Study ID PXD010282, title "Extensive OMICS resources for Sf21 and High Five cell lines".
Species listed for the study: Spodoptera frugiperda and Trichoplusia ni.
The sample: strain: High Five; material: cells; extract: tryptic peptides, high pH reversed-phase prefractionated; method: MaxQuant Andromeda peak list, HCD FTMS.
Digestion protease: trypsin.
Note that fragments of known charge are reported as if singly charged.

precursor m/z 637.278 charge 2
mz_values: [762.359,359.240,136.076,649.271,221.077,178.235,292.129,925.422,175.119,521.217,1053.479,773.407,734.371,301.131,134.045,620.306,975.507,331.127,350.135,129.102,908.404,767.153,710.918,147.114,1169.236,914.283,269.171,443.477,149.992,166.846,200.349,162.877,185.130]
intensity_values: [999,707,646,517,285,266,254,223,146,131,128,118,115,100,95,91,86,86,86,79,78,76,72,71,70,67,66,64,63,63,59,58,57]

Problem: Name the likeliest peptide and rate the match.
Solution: HYGYQLYQSD
Conf.: firm, 99%

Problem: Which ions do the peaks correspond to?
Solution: 134.05 -> y1 | 136.08 -> Y immonium | 221.08 -> y2 | 292.13 -> int. YQ | 301.13 -> b2 | 331.13 -> y3-H2O | 521.22 -> b4 | 649.27 -> b5 | 762.36 -> b6 | 925.42 -> b7 | 1053.48 -> b8

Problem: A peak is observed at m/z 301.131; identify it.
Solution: mz=301.131; ion=b2; description=the first 2 residues (HY), charge 1+

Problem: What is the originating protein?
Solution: Proteasome subunit alpha type-4 (SFRICE_003436, A0A2H1WB52, Spodoptera frugiperda), residues 378 to 387; the same sequence is also encoded elsewhere (other genes: 3).